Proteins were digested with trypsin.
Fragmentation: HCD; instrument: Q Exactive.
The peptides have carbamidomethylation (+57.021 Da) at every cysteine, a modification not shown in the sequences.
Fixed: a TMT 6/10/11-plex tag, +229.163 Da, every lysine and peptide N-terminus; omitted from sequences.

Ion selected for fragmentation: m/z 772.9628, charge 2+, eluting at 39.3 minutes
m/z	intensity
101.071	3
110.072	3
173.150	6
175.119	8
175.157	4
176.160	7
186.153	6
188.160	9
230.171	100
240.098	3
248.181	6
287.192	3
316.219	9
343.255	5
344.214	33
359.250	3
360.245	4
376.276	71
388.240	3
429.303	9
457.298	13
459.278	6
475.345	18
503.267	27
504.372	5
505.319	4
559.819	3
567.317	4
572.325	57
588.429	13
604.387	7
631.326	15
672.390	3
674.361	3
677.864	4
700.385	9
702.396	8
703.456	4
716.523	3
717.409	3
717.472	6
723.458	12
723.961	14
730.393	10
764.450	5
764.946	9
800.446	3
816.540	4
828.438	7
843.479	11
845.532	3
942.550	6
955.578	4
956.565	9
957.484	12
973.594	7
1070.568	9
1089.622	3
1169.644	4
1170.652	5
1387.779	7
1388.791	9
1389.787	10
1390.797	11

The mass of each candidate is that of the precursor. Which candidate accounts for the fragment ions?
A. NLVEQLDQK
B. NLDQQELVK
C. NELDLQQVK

B - NLDQQELVK. How many b and y ions match? 4 for A, 14 for B and 5 for C.

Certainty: 0.90
Interpreted peaks: 230.17 = whole tag, 376.28 = y1, 572.33 = b3, 344.21 = b1, 475.35 = y2, 457.30 = b2, 588.43 = y3, 957.48 = b6, 1070.57 = b7, 700.39 = b4, 429.30 = a2, 956.57 = y6-NH3, 316.22 = a1, 764.95 = precursor-NH3++ M+1, 973.59 = y6, 828.44 = b5, 717.47 = y4, 1170.65 = b8 M+1, 764.45 = precursor-NH3++, 1169.64 = b8, 955.58 = y6-H2O, 800.45 = a5, 845.53 = y5, 359.25 = y1-NH3, 101.07 = Q immonium, 672.39 = a4